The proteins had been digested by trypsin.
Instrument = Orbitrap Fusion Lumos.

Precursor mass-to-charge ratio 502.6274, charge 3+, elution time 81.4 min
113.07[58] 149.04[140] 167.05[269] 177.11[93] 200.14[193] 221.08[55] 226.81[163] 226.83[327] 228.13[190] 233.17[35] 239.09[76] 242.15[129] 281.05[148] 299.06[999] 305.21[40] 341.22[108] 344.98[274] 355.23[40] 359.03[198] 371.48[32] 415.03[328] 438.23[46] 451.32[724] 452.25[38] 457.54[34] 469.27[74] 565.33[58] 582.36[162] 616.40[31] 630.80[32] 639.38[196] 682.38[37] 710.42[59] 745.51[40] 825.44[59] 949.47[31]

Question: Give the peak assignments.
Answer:
- 451.32: y1
- 639.38: y3
- 710.42: y4
- 825.44: y5
- 228.13: b2
- 341.22: b3
- 469.27: b4
- 582.36: b5
- 452.25: b4-NH3
- 565.33: b5-NH3
- 200.14: a2
- 355.23: int(IIQ)
- 305.21: intact tag

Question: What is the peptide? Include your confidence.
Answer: NIIQLVDAGMK[+304.2071] - confident

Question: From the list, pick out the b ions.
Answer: b2, b3, b4 and b5.

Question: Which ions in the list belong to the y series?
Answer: y1, y3, y4 and y5.